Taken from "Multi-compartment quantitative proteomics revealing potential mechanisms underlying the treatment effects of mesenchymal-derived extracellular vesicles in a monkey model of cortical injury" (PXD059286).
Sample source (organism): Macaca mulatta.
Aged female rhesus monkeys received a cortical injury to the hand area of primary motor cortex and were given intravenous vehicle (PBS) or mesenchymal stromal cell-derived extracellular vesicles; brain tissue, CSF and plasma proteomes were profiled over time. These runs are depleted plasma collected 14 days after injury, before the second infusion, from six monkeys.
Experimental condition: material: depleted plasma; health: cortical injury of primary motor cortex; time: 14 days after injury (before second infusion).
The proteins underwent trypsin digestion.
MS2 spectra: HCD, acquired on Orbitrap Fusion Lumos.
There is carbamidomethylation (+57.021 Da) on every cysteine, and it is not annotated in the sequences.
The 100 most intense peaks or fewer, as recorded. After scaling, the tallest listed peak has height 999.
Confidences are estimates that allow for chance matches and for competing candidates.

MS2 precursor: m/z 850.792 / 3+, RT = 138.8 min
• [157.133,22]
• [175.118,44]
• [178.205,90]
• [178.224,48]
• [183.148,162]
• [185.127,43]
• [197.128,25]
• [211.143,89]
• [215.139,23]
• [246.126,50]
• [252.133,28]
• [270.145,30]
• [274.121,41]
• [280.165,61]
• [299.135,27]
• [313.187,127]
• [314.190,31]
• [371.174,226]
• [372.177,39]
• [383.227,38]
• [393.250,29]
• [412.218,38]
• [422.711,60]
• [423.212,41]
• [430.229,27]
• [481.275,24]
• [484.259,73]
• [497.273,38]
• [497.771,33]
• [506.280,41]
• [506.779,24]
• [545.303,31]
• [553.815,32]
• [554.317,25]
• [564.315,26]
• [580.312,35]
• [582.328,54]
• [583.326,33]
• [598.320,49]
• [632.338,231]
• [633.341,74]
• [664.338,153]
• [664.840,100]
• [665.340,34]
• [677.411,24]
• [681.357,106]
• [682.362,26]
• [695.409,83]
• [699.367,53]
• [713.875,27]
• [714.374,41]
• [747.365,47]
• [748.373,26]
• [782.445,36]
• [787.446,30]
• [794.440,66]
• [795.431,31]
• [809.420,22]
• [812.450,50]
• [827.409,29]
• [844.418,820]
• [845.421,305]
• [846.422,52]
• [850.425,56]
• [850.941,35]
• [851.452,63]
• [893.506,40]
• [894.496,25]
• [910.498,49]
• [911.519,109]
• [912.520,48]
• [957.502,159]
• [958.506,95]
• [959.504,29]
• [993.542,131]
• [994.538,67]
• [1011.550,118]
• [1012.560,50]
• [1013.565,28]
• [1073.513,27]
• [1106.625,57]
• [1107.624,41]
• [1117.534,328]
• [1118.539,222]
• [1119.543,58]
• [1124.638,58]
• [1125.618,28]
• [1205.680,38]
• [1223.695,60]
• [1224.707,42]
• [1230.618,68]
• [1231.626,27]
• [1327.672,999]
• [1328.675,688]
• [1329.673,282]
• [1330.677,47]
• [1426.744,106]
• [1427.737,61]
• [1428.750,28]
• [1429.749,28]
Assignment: LAQPATLSQTIVPICLPDSGLAER
Confidence: firm
Alternative assignments: n/a
Modifications: only the fixed ones
Cleavages seen: 18 of 23
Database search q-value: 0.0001
Identified fragments: a2+ = 157.133; y1+ = 175.118; int PI-CO = 183.148; b2+ = 185.127; int VP = 197.128; int PI = 211.143; int TL = 215.139; int IC-CO = 246.126; int PAT-H2O = 252.133; int PAT = 270.145; int IC = 274.121; b3+ = 313.187; b3+ iso1 = 314.190; int PIC = 371.174; int PIC iso1 = 372.177; int PATL = 383.227; y8++ = 422.711; y8++ iso1 = 423.212; int TLSQ = 430.229; b5+ = 481.275; int PICL = 484.259; y5+ = 545.303; b6-H2O+ = 564.315; b6+ = 582.328; b6+ iso1 = 583.326; int PATLSQ = 598.320; y6+ = 632.338; y6+ iso1 = 633.341; y12++ = 664.338; y12++ iso1 = 664.840; y12++ iso2 = 665.340; b7-H2O+ = 677.411; b7+ = 695.409; y13++ = 713.875; y13++ iso1 = 714.374; y7+ = 747.365; y7+ iso1 = 748.373; b8+ = 782.445; y8+ = 844.418; y8+ iso1 = 845.421; y8+ iso2 = 846.422; b9+ = 910.498; y9+ = 957.502; y9+ iso1 = 958.506; y9+ iso2 = 959.504; b10-H2O+ = 993.542; b10-H2O+ iso1 = 994.538; b10+ = 1011.550; b10+ iso1 = 1012.560; b10+ iso2 = 1013.565; b11-H2O+ = 1106.625; b11-H2O+ iso1 = 1107.624; y10+ = 1117.534; y10+ iso1 = 1118.539; y10+ iso2 = 1119.543; b11+ = 1124.638; b12-H2O+ = 1205.680; b12+ = 1223.695; b12+ iso1 = 1224.707; y11+ = 1230.618; y11+ iso1 = 1231.626; y12+ = 1327.672; y12+ iso1 = 1328.675; y12+ iso2 = 1329.673; y12+ iso3 = 1330.677; y13+ = 1426.744; y13+ iso1 = 1427.737; y13+ iso2 = 1428.750; y13+ iso3 = 1429.749